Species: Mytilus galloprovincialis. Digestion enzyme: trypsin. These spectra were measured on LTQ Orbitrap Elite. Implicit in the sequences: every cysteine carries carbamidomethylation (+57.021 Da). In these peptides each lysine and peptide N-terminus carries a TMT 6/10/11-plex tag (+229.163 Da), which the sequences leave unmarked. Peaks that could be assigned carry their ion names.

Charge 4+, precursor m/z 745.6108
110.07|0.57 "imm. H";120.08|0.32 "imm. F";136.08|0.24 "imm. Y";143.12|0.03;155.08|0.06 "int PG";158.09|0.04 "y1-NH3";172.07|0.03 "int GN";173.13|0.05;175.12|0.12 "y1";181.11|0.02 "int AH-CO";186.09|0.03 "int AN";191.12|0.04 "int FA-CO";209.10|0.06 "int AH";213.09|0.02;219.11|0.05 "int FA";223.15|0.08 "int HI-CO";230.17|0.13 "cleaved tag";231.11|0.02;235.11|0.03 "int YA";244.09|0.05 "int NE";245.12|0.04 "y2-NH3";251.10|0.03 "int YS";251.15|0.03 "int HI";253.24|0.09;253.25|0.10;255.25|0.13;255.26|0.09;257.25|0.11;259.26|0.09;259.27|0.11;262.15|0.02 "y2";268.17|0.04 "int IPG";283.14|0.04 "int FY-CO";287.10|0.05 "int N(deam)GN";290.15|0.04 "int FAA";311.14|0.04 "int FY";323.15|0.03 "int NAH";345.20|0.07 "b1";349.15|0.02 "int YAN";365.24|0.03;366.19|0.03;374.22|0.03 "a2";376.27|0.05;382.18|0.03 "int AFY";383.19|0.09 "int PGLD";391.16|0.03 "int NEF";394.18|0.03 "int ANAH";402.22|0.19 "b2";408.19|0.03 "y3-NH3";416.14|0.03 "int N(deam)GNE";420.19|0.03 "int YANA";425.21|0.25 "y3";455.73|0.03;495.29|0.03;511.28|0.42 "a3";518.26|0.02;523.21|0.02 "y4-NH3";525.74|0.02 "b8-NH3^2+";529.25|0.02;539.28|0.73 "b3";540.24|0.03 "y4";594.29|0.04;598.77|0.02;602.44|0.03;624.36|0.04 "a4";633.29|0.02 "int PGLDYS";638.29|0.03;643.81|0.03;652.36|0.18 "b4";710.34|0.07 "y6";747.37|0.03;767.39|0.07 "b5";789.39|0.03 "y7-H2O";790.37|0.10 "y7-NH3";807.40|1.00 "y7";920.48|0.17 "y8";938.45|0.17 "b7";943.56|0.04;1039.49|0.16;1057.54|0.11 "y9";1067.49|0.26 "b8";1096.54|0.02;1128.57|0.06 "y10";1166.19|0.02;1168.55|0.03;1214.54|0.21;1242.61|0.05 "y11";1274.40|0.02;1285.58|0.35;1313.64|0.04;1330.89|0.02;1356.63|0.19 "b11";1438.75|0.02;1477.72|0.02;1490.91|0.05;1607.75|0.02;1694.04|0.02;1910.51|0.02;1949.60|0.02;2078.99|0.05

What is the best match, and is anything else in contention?
DGHIN(deam)GNEFAAFYANAHIPGLDYSR
Confidence: probable